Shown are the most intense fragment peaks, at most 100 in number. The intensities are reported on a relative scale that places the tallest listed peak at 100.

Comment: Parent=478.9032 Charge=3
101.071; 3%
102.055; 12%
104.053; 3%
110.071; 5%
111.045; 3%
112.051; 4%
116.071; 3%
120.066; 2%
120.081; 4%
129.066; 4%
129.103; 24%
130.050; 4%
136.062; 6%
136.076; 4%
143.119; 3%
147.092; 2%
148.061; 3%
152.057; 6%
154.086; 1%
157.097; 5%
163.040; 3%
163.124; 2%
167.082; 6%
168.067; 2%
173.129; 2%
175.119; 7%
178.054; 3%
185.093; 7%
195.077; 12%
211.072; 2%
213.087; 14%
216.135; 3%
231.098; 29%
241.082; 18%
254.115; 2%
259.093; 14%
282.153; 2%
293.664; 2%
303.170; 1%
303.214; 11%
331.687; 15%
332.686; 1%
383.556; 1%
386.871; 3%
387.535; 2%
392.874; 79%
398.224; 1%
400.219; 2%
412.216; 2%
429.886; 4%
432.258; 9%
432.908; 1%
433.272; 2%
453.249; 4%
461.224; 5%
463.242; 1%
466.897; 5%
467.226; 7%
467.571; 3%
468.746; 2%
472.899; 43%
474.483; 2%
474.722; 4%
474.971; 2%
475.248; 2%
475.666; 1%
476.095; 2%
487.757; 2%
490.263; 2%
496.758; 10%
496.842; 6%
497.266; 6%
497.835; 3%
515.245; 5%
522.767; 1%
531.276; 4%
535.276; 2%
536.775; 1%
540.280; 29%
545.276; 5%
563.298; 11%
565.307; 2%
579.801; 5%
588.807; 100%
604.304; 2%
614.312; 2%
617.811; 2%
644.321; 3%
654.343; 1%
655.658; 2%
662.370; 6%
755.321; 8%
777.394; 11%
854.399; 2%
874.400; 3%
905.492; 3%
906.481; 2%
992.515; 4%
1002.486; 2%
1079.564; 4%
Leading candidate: EEPSSKDVMEKR (very high)
Modified residues: none; Formula: C58H99N17O23S; Precursor error: +4.0 ppm; Intensity explained: 67%; Bonds covered: 10 of 11; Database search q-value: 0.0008; Order not shown by the fragments: none
Assigned peaks:
  102.055 a1
  104.053 imm M
  157.097 internal-PS-CO
  167.082 internal-PS-H2O
  175.119 y1
  185.093 internal-PS
  216.135 internal-SK
  231.098 a2
  241.082 b2-H2O
  259.093 b2
  282.153 y4 2+
  303.170 internal-SSK
  303.214 y2
  331.687 y5 2+
  392.874 y10 3+
  400.219 internal-PSSK
  432.258 y3
  453.249 y7 2+
  472.899 p-H2O 3+
  487.757 y8-H2O 2+
  515.245 internal-PSSKD
  531.276 y9-H2O 2+
  540.280 y9 2+
  563.298 y4
  579.801 y10-H2O 2+
  588.807 y10 2+
  614.312 internal-PSSKDV
  644.321 y11-H2O 2+
  662.370 y5
  755.321 b7-H2O
  777.394 y6
  854.399 b8-H2O
  905.492 y7
  992.515 y8
  1079.564 y9

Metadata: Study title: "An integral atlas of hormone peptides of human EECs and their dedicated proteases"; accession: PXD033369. Derived from Homo sapiens. Conditions of this sample: genotype: CPE knockout. Digestion protocol: none (no protease). For these measurements the instrument was Orbitrap Exploris 480.